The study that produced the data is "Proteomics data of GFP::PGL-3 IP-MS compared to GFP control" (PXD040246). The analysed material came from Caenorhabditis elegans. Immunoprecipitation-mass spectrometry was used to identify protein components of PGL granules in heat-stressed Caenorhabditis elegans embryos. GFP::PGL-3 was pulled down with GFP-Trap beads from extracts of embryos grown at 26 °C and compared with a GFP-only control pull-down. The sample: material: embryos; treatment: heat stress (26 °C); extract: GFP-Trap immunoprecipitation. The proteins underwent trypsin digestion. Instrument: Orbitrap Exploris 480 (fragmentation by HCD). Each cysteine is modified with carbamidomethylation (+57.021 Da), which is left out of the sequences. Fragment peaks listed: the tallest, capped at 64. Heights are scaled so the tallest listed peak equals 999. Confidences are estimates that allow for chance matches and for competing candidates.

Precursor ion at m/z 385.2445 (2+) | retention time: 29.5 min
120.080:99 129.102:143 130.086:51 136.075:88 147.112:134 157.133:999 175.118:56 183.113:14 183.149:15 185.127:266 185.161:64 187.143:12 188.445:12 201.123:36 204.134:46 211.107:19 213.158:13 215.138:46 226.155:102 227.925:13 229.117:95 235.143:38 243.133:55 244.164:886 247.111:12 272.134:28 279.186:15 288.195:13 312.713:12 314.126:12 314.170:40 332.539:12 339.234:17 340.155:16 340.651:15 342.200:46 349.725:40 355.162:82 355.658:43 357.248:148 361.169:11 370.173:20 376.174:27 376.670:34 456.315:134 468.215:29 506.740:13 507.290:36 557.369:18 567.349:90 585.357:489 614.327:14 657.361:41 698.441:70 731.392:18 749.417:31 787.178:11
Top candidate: ALEVLPK (prob. 99%)
Mods: none | Calculated monoisotopic mass: 768.4745 Da | Explained intensity: 79% | Bond coverage: 6 of 6 | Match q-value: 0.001 | Neutral mass: 768.474 Da | Residues the ladder does not order: none
Annotated peaks: 147.112: y1+, 244.164: y2+, 357.248: y3+, 456.315: y4+, 585.357: y5+, 698.441: y6+, 349.725: y6++, 185.127: b2+, 314.170: b3+, 129.102: y1-H2O+, 130.086: y1-NH3+, 226.155: y2-H2O+, 567.349: y5-H2O+, 157.133: a2+, 201.123: int EV-CO, 211.107: int EV-H2O, 213.158: int VL, 215.138: int LE-CO, 229.117: int EV, 243.133: int LE, 342.200: int LEV